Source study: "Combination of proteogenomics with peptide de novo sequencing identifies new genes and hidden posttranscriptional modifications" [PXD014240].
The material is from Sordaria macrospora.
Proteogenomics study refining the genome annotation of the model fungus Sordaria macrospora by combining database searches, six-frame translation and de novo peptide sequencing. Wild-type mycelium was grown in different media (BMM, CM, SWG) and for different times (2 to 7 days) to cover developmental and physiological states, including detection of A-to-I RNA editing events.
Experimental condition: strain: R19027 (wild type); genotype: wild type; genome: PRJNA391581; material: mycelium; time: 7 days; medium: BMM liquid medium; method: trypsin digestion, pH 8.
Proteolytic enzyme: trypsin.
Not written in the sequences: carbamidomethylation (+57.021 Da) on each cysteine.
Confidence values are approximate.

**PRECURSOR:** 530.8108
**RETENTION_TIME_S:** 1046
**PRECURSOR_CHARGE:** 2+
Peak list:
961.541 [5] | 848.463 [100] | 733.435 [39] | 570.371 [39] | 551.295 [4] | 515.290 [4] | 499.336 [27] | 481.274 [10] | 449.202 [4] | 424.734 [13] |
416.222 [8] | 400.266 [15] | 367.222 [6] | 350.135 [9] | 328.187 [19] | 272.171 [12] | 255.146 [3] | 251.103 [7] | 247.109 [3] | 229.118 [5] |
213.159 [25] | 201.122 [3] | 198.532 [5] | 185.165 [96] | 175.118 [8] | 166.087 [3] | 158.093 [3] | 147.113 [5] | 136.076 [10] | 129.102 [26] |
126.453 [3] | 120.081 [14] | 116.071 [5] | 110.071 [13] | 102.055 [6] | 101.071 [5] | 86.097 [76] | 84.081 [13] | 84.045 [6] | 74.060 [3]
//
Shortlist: {"VIDYAVKPR": 0.99}
Modified residues: none | Molecular formula: C49H81N13O13 | Mass error: -0.6 ppm | Matched intensity: 83% | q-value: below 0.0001 | Protein: Probable electron transfer flavoprotein subunit beta (SMACR_04787, A0A8S9A5B2) | Species: Sordaria macrospora | Measured neutral mass: 1059.607 Da | Order not fixed by the main ion series: none
Fragment assignments:
Imm-K-NH3 84.081
Imm-L/I 86.097
Imm-Y 136.076
y1-NH3 158.093
y1 175.118
a2 185.165
int(ID-CO) 201.122
b2 213.159
int(ID) 229.118
y2-NH3 255.146
y2 272.171
b3 328.187
int(DYA) 350.135
y6^2 367.222
y3 400.266
y7-NH3^2 416.222
y7^2 424.734
int(DYAV) 449.202
y8^2 481.274
y4 499.336
y5 570.371
y6 733.435
y7 848.463
y8 961.541